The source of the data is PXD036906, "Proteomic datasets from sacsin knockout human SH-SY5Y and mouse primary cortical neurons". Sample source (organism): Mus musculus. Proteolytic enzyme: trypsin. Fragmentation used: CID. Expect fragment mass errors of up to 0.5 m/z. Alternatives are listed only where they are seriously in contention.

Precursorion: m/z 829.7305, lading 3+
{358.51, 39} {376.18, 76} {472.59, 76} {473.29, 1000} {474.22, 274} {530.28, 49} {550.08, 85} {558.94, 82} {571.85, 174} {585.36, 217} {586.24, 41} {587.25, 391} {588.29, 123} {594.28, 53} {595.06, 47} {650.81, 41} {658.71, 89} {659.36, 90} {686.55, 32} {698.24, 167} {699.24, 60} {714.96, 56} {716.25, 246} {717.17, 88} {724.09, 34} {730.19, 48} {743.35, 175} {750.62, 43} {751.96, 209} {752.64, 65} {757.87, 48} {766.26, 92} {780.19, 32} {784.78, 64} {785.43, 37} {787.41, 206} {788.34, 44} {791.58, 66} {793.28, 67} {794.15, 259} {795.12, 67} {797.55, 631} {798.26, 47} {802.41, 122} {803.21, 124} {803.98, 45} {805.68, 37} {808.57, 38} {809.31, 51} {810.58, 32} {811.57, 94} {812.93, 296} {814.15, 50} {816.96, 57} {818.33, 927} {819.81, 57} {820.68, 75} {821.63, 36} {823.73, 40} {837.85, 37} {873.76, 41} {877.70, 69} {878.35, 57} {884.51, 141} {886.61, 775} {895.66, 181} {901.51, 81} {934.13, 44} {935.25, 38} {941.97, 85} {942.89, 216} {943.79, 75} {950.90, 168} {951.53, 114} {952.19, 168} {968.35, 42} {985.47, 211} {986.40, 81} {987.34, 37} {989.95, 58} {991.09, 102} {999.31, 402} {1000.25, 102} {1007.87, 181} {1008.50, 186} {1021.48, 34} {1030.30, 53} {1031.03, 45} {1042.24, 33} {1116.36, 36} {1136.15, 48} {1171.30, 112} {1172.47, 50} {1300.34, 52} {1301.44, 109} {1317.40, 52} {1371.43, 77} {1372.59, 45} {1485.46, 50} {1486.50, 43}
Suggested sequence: AQGGDGVLDATGEEANTNAENPK(tmt)
Match probability: 0.99
Modifications: a TMT 6/10/11-plex tag on K23; Chemical formula: C98[13C]4H164N29[15N]O42; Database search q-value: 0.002; Species: Mus musculus; Neutral mass: 2486.170 Da; Order taken from the database: A1-V7, G12-E13
Fragment assignments: 473.29 y2, 886.61 b19++, 999.31 b21-H2O++, 587.25 y3, 474.22 y2 isotope, 794.15 b17++, 716.25 y4, 585.36 b7, 985.47 b11, 751.96 y12++, 787.41 y5, 895.66 y15++, 1007.87 b21++, 952.19 y16++, 950.90 b20++, 698.24 b8, 884.51 b10 or y6-NH3, 588.29 y3 isotope, 802.41 y13++, 1171.30 b13, 658.71 y10++, 717.17 y4 isotope, 941.97 b20-H2O++, 558.94 y8++, 986.40 b11 isotope, 901.51 y6, 1371.43 b15, 376.18 y1, 699.24 b8 isotope, 1172.47 b13 isotope, 1485.46 b16, 1372.59 b15 isotope, 788.34 y5 isotope, 1486.50 b16 isotope, 650.81 b14++, 837.85 y14++